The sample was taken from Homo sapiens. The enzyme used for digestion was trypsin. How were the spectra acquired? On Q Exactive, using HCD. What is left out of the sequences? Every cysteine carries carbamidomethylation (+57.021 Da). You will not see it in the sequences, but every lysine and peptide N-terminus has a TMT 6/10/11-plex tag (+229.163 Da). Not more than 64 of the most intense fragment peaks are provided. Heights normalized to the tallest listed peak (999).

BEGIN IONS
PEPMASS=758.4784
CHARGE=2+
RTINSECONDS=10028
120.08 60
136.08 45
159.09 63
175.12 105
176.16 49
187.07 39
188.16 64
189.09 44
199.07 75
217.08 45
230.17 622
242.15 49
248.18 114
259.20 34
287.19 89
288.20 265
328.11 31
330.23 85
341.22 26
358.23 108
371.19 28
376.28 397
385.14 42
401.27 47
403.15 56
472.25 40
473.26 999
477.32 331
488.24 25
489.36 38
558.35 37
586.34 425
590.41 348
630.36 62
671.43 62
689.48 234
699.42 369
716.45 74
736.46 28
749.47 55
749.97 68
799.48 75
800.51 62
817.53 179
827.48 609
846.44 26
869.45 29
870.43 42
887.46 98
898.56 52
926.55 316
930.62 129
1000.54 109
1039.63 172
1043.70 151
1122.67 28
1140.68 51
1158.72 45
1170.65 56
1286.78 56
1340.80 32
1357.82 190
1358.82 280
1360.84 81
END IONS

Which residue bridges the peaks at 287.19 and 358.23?
The spacing comes out at 71.04. That corresponds to alanine (A), residue mass 71.04.

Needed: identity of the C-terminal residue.
Lysine (K).

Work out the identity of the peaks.
187.07 [AD internal]; 230.17 [cleaved tag]; 242.15 [LQ internal]; 259.20 [a1]; 287.19 [b1]; 330.23 [a2]; 341.22 [LQV internal]; 358.23 [b2]; 376.28 [y1]; 473.26 [b3]; 477.32 [y2]; 558.35 [a4]; 586.34 [b4]; 590.41 [y3]; 671.43 [a5]; 689.48 [y4]; 699.42 [b5]; 749.47 [prec-H2O(2+)]; 749.97 [prec-NH3(2+)]; 800.51 [y5-NH3]; 817.53 [y5]; 827.48 [b6]; 898.56 [a7]; 926.55 [b7]; 930.62 [y6]; 1039.63 [b8]; 1043.70 [y7]; 1122.67 [b9-H2O]; 1140.68 [b9]; 1158.72 [y8]

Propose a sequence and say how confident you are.
#1 GADLLQVLTK, probability 0.99

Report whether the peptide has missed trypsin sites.
None were missed.